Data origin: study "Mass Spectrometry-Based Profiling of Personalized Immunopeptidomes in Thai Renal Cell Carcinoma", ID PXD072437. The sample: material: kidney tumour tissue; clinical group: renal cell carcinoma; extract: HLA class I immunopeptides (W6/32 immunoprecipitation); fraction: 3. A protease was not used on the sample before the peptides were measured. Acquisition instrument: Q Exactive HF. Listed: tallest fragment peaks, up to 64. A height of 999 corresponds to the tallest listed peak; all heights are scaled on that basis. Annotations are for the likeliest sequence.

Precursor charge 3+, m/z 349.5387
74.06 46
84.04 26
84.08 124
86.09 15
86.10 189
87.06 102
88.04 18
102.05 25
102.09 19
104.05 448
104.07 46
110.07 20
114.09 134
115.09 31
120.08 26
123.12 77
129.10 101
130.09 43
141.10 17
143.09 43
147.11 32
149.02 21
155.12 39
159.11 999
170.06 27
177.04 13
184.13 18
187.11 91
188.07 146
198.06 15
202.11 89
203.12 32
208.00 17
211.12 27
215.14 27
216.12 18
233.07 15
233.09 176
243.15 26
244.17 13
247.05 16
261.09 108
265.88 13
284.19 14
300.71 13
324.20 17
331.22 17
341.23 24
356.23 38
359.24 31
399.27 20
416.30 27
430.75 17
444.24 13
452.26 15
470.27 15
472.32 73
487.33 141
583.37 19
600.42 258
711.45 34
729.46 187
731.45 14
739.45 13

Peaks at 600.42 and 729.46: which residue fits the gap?
The spacing of 129.04 matches glutamate (E), whose residue mass is 129.04.

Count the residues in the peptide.
It has 9 residues.

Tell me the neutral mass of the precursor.
Subtract 1.00728 from the m/z and multiply the result by 3: 1045.594 Da.

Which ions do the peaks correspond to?
147.11 y1 +K, 74.06 y1(2+), 416.30 y3 +RL, 487.33 y4 +A, 244.17 y4(2+), 600.42 y5 +L, 300.71 y5(2+), 729.46 y6 +E, 430.75 y7(2+) +M, 187.11 b2 +SV, 129.10 y1-H2O, 130.09 y1-NH3, 399.27 y3-NH3, 711.45 y6-H2O, 356.23 y6-H2O(2+), 159.11 a2, 233.09 internal ME-CO, 261.09 internal ME, 341.23 internal LAR, 470.27 internal ELAR, 84.04 immonium E-H2O, 84.08 immonium K-NH3, 86.10 immonium L/I, 102.05 immonium E, 104.05 immonium M

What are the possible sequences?
SVMELARLK, probability 0.99

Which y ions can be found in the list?
y1, y3, y4, y5, y6 and y7.

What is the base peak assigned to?
At m/z 159.11: a2, corresponding to the first 2 residues (SV), charge 1+, minus CO.

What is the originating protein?
Protein CNPPD1 (CNPPD1, Q9BV87), residues 396 to 404.